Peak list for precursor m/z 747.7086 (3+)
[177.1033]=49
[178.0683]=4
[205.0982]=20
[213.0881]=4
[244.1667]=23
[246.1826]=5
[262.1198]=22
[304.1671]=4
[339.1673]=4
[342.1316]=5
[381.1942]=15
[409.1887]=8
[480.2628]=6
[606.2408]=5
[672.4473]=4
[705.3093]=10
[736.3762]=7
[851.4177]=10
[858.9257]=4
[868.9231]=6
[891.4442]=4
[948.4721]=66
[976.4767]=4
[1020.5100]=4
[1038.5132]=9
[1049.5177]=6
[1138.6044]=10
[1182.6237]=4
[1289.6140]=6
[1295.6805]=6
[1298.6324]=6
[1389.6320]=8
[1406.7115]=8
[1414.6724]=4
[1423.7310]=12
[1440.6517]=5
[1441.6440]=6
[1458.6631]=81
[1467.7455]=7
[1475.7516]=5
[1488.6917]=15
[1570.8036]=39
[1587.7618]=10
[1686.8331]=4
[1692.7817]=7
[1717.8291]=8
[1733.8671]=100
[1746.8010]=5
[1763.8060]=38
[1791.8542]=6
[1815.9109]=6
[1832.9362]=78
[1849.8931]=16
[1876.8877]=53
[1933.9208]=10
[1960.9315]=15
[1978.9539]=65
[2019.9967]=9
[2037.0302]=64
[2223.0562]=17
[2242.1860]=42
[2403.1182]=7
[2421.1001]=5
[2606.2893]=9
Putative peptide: GFGFVYFQNHDAADK(cam)AAVVK
Certainty: 45%
Other contenders: GFGFVYFQNH(cam)DAADKAAVVK - 15%; other - 40%
These differ only in where the modification sits.
Assignments (first sequence):
- 177.1033: a2
- 205.0982: b2
- 244.1667: y5 2+
- 246.1826: y2
- 262.1198: b3
- 304.1671: internal GFV
- 381.1942: a4
- 409.1887: b4
- 672.4473: y6
- 858.9257: y15-NH3 2+
- 1295.6805: y12
- 1406.7115: y13-NH3
- 1423.7310: y13
- 1570.8036: y14
- 1733.8671: y15
- 1815.9109: y16-NH3
- 1832.9362: y16
- 2019.9967: y18-NH3
- 2037.0302: y18

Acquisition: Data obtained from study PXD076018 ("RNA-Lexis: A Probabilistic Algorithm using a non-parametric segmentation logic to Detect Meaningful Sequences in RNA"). This one is from Homo sapiens. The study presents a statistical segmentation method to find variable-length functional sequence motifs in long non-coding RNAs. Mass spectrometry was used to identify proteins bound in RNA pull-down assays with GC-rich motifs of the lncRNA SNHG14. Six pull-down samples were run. Proteins were digested with trypsin. The mass spectrometer used for acquisition was Orbitrap Exploris 480. Multiply charged fragments may be listed at their singly charged m/z, since the data were charge-deconvoluted.